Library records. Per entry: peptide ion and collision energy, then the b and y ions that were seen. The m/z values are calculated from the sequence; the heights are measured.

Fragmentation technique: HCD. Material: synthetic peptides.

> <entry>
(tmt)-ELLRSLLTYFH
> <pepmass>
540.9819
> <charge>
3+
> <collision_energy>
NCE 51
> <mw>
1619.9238
Ion m/z	Rel. Int.	Ion
156.077	100	y1
472.297	20	b2
359.213	18	b1
414.761	12	b5++
371.245	11	b4++
585.381	11	b3
471.303	10	b6++
303.145	6	y2
527.845	5	b7++
578.369	3	b8++
941.598	2	b6
741.482	1	b4
1054.682	1	b7

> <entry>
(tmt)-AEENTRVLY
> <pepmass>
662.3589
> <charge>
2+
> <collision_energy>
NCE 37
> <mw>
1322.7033
Ion m/z	Rel. Int.	Ion
465.746	100	b6++
673.335	80	b4
559.292	57	b3
430.250	49	b2
774.383	39	b5
894.468	35	y7
765.425	33	y6
301.207	31	b1
1023.511	29	y8
571.822	26	b8++
515.280	21	b7++
295.165	17	y2
182.081	15	y1
550.335	11	y4
651.382	7	y5
930.484	3	b6

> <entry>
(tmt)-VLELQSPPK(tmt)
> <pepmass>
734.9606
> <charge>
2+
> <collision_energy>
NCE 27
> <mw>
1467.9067
Ion m/z	Rel. Int.	Ion
570.381	100	y3
899.540	80	b6
571.365	50	b3
657.413	50	y4
812.508	50	b5
329.239	40	b1
684.449	30	b4
898.556	30	y6
1140.683	30	y8
376.276	20	y1
442.323	20	b2
785.472	20	y5
1027.599	20	y7
473.328	10	y2

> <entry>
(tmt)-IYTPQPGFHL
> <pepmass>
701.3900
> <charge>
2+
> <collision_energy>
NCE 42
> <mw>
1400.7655
Ion m/z	Rel. Int.	Ion
607.365	100	b3
269.161	63	y2
506.318	52	b2
343.254	50	b1
832.477	36	b5
570.303	19	y5
986.551	10	b7
416.229	4	y3
1133.619	4	b8
704.418	2	b4
795.415	2	y7
132.102	1	y1
473.251	1	y4

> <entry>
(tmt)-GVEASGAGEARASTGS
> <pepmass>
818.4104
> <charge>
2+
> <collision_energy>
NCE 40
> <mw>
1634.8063
Ion m/z	Rel. Int.	Ion
649.326	100	y7
515.303	85	b3
287.192	57	b1
801.430	44	b7
858.452	42	b8
386.260	40	b2
586.340	38	b4
730.393	38	b6
1121.518	37	y13
987.494	33	b9
1050.481	32	y12
1250.561	30	y14
607.820	27	b11++
906.428	17	y10
737.378	16	b14++
963.449	16	y11
1058.532	16	b10
163.071	12	y2

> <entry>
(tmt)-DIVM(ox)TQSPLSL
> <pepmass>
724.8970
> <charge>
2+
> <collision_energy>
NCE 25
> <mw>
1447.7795
Ion m/z	Rel. Int.	Ion
1020.523	100	b7
429.271	69	y4
933.491	42	b6
516.303	23	y5
219.134	13	y2
557.350	12	b3
704.385	10	b4
805.433	7	b5
1230.660	7	b9
644.361	3	y6

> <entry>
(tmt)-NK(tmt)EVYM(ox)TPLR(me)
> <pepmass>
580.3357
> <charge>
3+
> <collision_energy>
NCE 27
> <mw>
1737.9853
Ion m/z	Rel. Int.	Ion
189.135	100	y1
775.936	97	b9++
465.295	96	b4++
415.760	85	b3++
670.868	72	b7++
546.826	52	b5++
620.344	28	b6++
399.271	26	y3
810.418	25	y6
351.239	21	b2++
698.397	20	y9++
500.319	15	y4
909.486	14	y7
647.354	13	y5
344.213	10	b1

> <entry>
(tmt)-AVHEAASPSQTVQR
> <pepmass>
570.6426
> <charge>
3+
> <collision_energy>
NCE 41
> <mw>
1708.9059
Ion m/z	Rel. Int.	Ion
333.692	100	b4++
269.171	89	b3++
400.276	88	b2
369.211	56	b5++
815.437	47	y7
537.335	42	b3
175.119	36	y1
301.207	33	b1
718.384	30	y6
902.469	18	y8
973.506	14	y9
503.294	12	y4
666.377	11	b4
631.352	10	y5
1044.543	10	y10
404.729	9	b6++
402.246	8	y3
737.414	8	b5
408.222	5	y7++
808.451	4	b6
303.178	3	y2

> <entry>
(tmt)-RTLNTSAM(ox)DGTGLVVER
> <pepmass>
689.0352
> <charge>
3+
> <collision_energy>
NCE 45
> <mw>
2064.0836
Ion m/z	Rel. Int.	Ion
175.119	100	y1
830.473	80	y8
672.404	54	y6
451.766	40	b6++
945.500	37	y9
502.298	29	y4
487.285	24	b7++
403.230	22	y3
408.250	17	b5++
773.452	17	y7
304.162	15	y2
357.727	15	b4++
714.446	12	b4
902.526	12	b6
244.163	9	b2++
600.403	7	b3
973.563	7	b7
193.639	6	b1++
618.316	6	b9++
300.705	4	b3++
725.862	4	b12++
815.494	4	b5
560.803	3	b8++
646.827	3	b10++
202.119	2	y3++
733.351	2	y14++
782.404	2	b13++

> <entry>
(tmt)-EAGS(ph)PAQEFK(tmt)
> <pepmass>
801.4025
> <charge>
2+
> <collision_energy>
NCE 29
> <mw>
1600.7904
Ion m/z	Rel. Int.	Ion
948.535	100	y6
359.213	53	b1
376.276	44	y1
523.344	43	y2
430.250	28	b2
652.387	25	y3
487.271	21	b3
780.445	20	y4
851.482	6	y5
654.270	4	b4
822.360	4	b6
1079.461	4	b8
1172.555	3	y8
1226.529	2	b9
1243.592	2	y9

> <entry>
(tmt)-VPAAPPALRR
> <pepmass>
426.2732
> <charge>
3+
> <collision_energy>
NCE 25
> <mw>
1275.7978
Ion m/z	Rel. Int.	Ion
568.366	100	b4
355.227	93	y6++
474.791	46	y9++
612.394	42	y5
329.239	39	b1
497.328	34	b3
175.119	22	y1
551.850	16	b9++
306.701	10	y5++
709.447	9	y6
390.746	7	y7++
515.341	7	y4
444.304	4	y3
222.656	1	y3++
331.220	1	y2

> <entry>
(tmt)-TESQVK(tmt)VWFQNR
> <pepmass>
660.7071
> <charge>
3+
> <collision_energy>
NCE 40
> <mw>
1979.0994
Ion m/z	Rel. Int.	Ion
566.342	100	b6++
175.119	68	y1
615.877	62	b7++
675.351	61	b4
750.368	46	y5
460.260	40	b2
849.437	38	y6
774.419	36	b5
564.289	33	y4
708.916	30	b8++
903.501	28	b11++
331.218	27	b1
547.292	24	b3
760.930	17	y10++
289.162	14	y2
417.220	14	y3
825.452	14	y11++
1206.694	13	y7
782.450	10	b9++
603.851	9	y7++
653.385	9	y8++
846.480	6	b10++
1131.677	4	b6
1305.763	4	y8
1520.854	2	y10

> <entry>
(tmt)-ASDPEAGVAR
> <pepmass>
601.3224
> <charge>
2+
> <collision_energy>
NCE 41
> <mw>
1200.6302
Ion m/z	Rel. Int.	Ion
699.378	100	y7
503.266	62	b3
473.283	21	y5
175.119	20	y1
857.420	16	b7
729.362	11	b5
301.207	8	b1
388.239	6	b2
246.156	3	y2
402.246	3	y4
600.319	3	b4
800.399	3	b6
901.437	3	y9
956.489	3	b8
602.326	1	y6
814.405	1	y8